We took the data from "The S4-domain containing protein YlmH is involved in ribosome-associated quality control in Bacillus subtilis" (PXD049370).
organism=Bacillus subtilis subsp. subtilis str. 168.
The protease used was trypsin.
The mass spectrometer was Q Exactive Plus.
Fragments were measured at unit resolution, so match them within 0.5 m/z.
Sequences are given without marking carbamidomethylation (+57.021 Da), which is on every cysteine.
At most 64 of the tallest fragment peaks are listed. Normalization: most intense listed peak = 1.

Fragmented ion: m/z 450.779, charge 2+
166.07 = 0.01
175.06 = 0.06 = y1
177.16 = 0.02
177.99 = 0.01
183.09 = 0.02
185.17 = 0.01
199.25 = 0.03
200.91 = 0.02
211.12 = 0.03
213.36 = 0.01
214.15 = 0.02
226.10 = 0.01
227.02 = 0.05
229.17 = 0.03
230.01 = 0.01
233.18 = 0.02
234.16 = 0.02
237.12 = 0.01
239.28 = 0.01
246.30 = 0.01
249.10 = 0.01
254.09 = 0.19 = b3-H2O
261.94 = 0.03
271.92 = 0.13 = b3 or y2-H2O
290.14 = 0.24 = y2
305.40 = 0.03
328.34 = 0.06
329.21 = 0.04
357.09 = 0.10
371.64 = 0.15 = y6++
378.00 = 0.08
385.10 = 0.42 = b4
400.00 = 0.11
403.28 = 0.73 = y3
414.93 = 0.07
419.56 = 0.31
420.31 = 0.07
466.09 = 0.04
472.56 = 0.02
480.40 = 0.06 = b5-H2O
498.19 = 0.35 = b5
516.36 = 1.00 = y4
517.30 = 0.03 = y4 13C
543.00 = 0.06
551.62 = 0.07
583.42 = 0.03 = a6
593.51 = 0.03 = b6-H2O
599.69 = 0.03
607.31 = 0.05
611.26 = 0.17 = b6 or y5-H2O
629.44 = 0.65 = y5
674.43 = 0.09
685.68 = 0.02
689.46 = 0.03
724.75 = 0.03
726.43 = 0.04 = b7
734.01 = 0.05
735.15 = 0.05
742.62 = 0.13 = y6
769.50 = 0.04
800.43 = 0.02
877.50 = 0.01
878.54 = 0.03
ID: GTIIILDR (near certain)
PTMs: none | Formula: C40H73N11O12 | Calculated mass: 899.5440 Da | Explained intensity: 70% | Source protein: 3'-5' exonuclease DinG (dinG, P54394) | Observed mass: 899.543 Da | Order not shown by the fragments: G1-T2